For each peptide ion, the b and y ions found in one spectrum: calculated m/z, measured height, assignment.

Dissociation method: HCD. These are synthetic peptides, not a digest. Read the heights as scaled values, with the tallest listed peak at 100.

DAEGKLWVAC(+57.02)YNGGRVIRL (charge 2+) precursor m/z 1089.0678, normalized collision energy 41
(187.071,79) [b2]
(288.203,20) [y2]
(316.114,40) [b3]
(373.135,36) [b4]
(401.287,9) [y3]
(500.355,14) [y4]
(501.230,30) [b5]
(614.314,100) [b6]
(782.414,24) [y13^2]
(800.394,15) [b7]
(899.462,8) [b8]
(903.004,7) [y15^2]
(931.515,27) [y16^2]
(1023.521,11) [b18^2]
(1031.554,47) [y18^2]
(1278.674,12) [y11]

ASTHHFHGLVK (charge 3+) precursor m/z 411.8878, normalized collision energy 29
(147.113,58) [y1]
(159.076,27) [b2]
(246.181,25) [y2]
(277.176,19) [y5^2]
(350.711,14) [y6^2]
(359.265,7) [y3]
(397.183,5) [b4]
(409.688,12) [b7^2]
(416.287,34) [y4]
(419.240,46) [y7^2]
(438.199,59) [b8^2]
(487.770,77) [y8^2]
(494.741,56) [b9^2]
(534.242,15) [b5]
(538.293,69) [y9^2]
(544.275,17) [b10^2]
(553.346,24) [y5]
(581.809,100) [y10^2]
(681.310,10) [b6]
(700.414,29) [y6]
(837.473,40) [y7]
(875.391,5) [b8]

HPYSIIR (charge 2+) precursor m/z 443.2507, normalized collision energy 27
(175.119,13) [y1]
(235.119,34) [b2]
(288.203,1) [y2]
(374.721,61) [y6^2]
(398.182,1) [b3]
(401.287,2) [y3]
(485.214,1) [b4]
(488.319,28) [y4]
(598.298,1) [b5]
(651.382,40) [y5]
(711.382,1) [b6]
(748.435,100) [y6]

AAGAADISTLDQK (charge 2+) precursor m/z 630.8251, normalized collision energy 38
(143.081,42) [b2]
(147.113,22) [y1]
(200.103,100) [b3]
(271.140,32) [b4]
(275.171,33) [y2]
(342.177,3) [b5]
(390.198,29) [y3]
(457.204,6) [b6]
(503.282,16) [y4]
(604.330,19) [y5]
(691.362,46) [y6]
(804.446,18) [y7]
(919.473,18) [y8]
(990.510,17) [y9]
(1061.547,3) [y10]
(1118.569,7) [y11]

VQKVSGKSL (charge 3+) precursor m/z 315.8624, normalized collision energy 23
(132.102,21) [y1]
(219.134,43) [y2]
(228.134,26) [b2]
(246.145,7) [y5^2]
(347.229,9) [y3]
(356.229,15) [b3]
(359.727,50) [y7^2]
(364.227,4) [b7^2]
(404.250,37) [y4]
(407.743,4) [b8^2]
(423.756,93) [y8^2]
(455.298,2) [b4]
(491.282,100) [y5]
(590.351,78) [y6]
(718.446,6) [y7]

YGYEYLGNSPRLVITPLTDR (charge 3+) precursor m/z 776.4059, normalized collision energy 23
(175.119,3) [y1]
(221.092,11) [b2]
(301.169,2) [y5^2]
(351.693,1) [y6^2]
(384.155,15) [b3]
(513.198,23) [b4]
(592.362,1) [y10^2]
(601.330,7) [y5]
(640.888,11) [y11^2]
(650.801,1) [b11^2]
(676.261,12) [b5]
(684.404,13) [y12^2]
(702.378,6) [y6]
(707.344,2) [b12^2]
(741.425,12) [y13^2]
(756.878,6) [b13^2]
(769.936,100) [y14^2]
(789.345,12) [b6]
(813.420,2) [b14^2]
(815.462,10) [y7]
(826.478,73) [y15^2]
(846.367,2) [b7]
(863.944,3) [b15^2]
(908.010,80) [y16^2]
(914.531,1) [y8]
(972.531,45) [y17^2]
(1047.442,2) [b9]
(1054.063,13) [y18^2]
(1082.573,24) [y19^2]

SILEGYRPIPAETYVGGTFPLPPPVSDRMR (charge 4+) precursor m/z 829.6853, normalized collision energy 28
(175.119,12) [y1]
(201.123,31) [b2]
(314.207,7) [b3]
(443.250,5) [b4]
(462.261,9) [y3]
(527.777,50) [y9^2]
(584.319,6) [y10^2]
(599.335,6) [b11^2]
(632.845,46) [y11^2]
(663.856,9) [b12^2]
(706.379,20) [y12^2]
(714.380,8) [b13^2]
(756.903,10) [y13^2]
(785.414,28) [y14^2]
(813.925,100) [y15^2]
(819.436,7) [b7]
(860.441,6) [y7]
(863.459,41) [y16^2]
(916.489,4) [b8]
(944.991,11) [y17^2]
(957.493,6) [y8]
(958.497,11) [y26^3]
(995.514,12) [y18^2]
(1001.511,13) [y27^3]
(1026.526,6) [b19^2]
(1029.573,28) [b9]
(1039.206,12) [y28^3]
(1054.546,14) [y9]
(1326.705,10) [b12]
(1326.707,10) [b25^2]
(1427.737,9) [b27^2]
(1427.753,9) [b13]
(1590.816,6) [b14]

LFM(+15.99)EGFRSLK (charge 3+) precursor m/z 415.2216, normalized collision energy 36
(147.113,61) [y1]
(260.197,30) [y2]
(261.160,5) [b2]
(347.229,12) [y3]
(354.214,5) [y6^2]
(418.735,6) [y7^2]
(492.253,18) [y8^2]
(503.330,6) [y4]
(549.276,4) [b9^2]
(565.787,5) [y9^2]
(650.398,12) [y5]
(707.420,89) [y6]
(836.462,100) [y7]

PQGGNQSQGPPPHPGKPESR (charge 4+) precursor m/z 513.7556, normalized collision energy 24
(385.711,9) [y7^2]
(400.216,11) [y11^3]
(454.204,6) [b5]
(551.294,27) [y10^2]
(582.263,13) [b6]
(599.820,53) [y11^2]
(628.331,100) [y12^2]
(692.360,23) [y13^2]
(735.876,10) [y14^2]
(770.416,6) [y7]

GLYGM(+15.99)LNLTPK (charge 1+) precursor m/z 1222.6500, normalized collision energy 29
(244.166,20) [y2]
(345.213,21) [y3]
(391.198,13) [b4]
(458.297,15) [y4]
(538.233,18) [b5]
(572.340,55) [y5]
(651.317,21) [b6]
(685.424,22) [y6]
(765.360,33) [b7]
(832.460,10) [y7]
(878.444,63) [b8]
(889.481,27) [y8]
(979.492,100) [b9]
(1052.544,18) [y9]